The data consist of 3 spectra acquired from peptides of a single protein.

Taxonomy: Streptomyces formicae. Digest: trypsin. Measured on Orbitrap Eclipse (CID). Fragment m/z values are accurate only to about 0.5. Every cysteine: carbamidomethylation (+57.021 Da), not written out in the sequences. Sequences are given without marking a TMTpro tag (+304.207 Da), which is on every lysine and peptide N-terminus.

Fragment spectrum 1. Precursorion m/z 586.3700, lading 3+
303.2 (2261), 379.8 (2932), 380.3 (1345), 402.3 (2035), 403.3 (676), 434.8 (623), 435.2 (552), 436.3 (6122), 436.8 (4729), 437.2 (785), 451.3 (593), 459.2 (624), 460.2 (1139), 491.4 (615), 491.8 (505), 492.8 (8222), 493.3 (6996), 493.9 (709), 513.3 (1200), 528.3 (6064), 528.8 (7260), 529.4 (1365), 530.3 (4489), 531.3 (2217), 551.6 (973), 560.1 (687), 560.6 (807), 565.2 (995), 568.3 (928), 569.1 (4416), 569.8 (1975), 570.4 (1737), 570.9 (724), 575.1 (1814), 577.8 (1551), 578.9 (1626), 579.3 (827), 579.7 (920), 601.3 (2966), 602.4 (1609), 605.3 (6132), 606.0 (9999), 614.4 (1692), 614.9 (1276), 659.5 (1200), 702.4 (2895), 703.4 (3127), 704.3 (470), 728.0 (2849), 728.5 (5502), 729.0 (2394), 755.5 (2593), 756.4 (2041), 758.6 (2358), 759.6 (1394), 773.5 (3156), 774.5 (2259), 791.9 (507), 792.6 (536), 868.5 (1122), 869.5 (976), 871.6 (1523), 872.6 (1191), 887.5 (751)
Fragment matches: 303.2 is y_2 +QR, 402.3 is y_3 +V, 530.3 is y_4 +Q, 601.3 is y_5 +A, 702.4 is y_6 +T, 773.5 is y_7 +A, 659.5 is b_4, 758.6 is b_5 +V, 871.6 is b_6 +L, 492.8 is b_7^2+ +L, 528.8 is b_8^2+ +A, 578.9 is b_9^2+ +T, 614.4 is b_10^2+ +A, 728.0 is b_12^2+ +QV, 791.9 is b_13^2+ +Q, 513.3 is y_4-NH3, 434.8 is y_8-H2O^2+, 491.4 is y_9-H2O^2+, 403.3 is y_3 isotope, 759.6 is b_5 isotope
Putative peptide: AIGLVLLATAQVQR, 99%

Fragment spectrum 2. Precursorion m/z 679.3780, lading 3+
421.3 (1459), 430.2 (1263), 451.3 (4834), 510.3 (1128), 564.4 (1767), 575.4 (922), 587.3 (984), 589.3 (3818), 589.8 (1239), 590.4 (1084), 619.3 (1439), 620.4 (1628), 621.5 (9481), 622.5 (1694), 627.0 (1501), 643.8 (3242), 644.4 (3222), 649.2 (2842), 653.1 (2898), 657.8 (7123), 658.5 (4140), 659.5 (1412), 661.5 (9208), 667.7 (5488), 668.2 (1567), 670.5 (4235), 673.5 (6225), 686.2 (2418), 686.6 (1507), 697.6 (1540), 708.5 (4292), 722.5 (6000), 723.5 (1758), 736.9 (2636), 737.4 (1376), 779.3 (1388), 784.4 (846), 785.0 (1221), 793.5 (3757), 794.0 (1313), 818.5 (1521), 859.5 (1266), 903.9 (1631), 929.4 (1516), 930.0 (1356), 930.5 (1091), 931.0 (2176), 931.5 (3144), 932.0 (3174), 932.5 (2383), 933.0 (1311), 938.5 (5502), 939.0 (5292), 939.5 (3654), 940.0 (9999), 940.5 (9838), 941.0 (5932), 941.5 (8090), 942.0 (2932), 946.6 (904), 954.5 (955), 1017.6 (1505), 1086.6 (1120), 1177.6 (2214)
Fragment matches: 451.3 is y_1 +K, 564.4 is y_2 +L, 621.5 is y_3 +G, 722.5 is y_4 +T, 859.5 is y_5 +H, 510.3 is y_6^2+ +C, 818.5 is b_4, 946.6 is b_5 +Q, 1017.6 is b_6 +A, 1177.6 is b_7 +C, 589.3 is b_7^2+, 657.8 is b_8^2+ +H, 708.5 is b_9^2+ +T, 736.9 is b_10^2+ +G, 793.5 is b_11^2+ +L, 661.5 is a_3, 673.5 is parent-H2O^3+, 622.5 is y_3 isotope, 723.5 is y_4 isotope
Putative peptide: REVEQACHTGLK, 99%

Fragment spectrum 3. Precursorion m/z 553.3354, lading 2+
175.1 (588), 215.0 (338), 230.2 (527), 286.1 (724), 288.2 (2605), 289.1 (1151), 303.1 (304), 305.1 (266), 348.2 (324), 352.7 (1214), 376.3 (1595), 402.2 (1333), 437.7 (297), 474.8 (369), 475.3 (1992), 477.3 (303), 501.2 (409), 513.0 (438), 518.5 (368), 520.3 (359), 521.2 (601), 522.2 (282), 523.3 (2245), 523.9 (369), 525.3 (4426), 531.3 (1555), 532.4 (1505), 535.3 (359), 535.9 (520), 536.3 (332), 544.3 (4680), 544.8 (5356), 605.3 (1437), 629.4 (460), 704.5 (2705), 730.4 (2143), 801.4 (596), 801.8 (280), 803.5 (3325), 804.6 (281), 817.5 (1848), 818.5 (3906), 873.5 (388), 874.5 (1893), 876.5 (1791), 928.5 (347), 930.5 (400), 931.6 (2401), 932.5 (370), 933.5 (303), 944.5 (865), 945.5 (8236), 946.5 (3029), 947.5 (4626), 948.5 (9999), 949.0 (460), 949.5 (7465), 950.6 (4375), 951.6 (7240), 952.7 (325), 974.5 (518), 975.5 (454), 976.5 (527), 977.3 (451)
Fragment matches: 175.1 is y_1 +R, 303.1 is y_3 +AG, 402.2 is y_4 +V, 501.2 is y_5 +V, 629.4 is y_6 +Q, 730.4 is y_7 +T, 376.3 is b_1 +A, 477.3 is b_2 +T, 605.3 is b_3 +Q, 704.5 is b_4 +V, 803.5 is b_5 +V, 874.5 is b_6 +A, 931.6 is b_7 +G, 215.0 is y_2-NH3, 286.1 is y_3-NH3, 348.2 is a_1, 544.3 is parent-H2O^2+, 804.6 is b_5 isotope, 932.5 is b_7 isotope
Putative peptide: ATQVVAGR, 99%

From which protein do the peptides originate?
Putative transcriptional regulator (KY5_3559c, A0A291QAQ6).

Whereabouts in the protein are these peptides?
ATQVVAGR (319-326), AIGLVLLATAQVQR (392-405), REVEQACHTGLK (406-417).

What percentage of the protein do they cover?
The peptides cover 34 of the 462 residues, i.e. 7%.